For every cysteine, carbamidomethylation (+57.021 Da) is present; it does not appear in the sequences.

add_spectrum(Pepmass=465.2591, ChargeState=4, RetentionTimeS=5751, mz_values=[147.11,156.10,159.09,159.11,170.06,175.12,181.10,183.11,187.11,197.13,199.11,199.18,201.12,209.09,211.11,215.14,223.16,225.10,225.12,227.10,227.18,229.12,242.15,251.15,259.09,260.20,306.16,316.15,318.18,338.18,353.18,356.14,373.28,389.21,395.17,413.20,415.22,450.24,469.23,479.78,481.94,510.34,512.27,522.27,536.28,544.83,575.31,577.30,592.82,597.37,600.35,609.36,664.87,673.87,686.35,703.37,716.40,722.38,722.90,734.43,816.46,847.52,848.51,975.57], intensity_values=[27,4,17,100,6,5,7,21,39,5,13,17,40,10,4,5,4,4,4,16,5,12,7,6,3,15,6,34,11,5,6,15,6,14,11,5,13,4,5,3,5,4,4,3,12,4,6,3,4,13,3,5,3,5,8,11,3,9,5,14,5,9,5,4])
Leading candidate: SVEVPEELQLHSHLLK, high
Modifications: none
Molecular formula: C83H136N22O26
Theoretical neutral mass: 1856.9996 Da
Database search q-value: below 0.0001
Protein's organism: Rattus norvegicus
Precursor neutral mass: 1857.007 Da
Order taken from the database: S1-V2
Fragment annotation:
mz,ion
147.11,y1
159.11,a2
187.11,b2
197.13,VP internal
199.11,PE-28 internal
199.18,LL-28 internal
201.12,VE-28 internal
209.09,PE-18 internal
211.11,VE-18 internal
223.16,LH-28 internal
225.10,HS internal
227.10,PE internal
227.18,LL internal
229.12,VE internal
242.15,LQ internal
251.15,LH internal
259.09,EE internal
260.20,y2
316.15,b3
338.18,LHS internal
356.14,PEE internal
373.28,y3
415.22,b4
469.23,PEEL internal
479.78,y8-17^2
481.94,y12^3
510.34,y4
512.27,b5
544.83,y9^2
597.37,y5
600.35,y10-18^2
609.36,y10^2
664.87,y11-18^2
673.87,y11^2
734.43,y6
847.52,y7
975.57,y8

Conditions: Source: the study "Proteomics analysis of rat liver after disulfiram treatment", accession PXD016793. The sample is from Rattus norvegicus. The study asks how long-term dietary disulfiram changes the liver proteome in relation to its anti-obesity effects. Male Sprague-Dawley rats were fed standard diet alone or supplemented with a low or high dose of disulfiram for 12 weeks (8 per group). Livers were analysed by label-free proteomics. Digested with trypsin. The mass spectrometer used was Q Exactive, with HCD as the fragmentation method.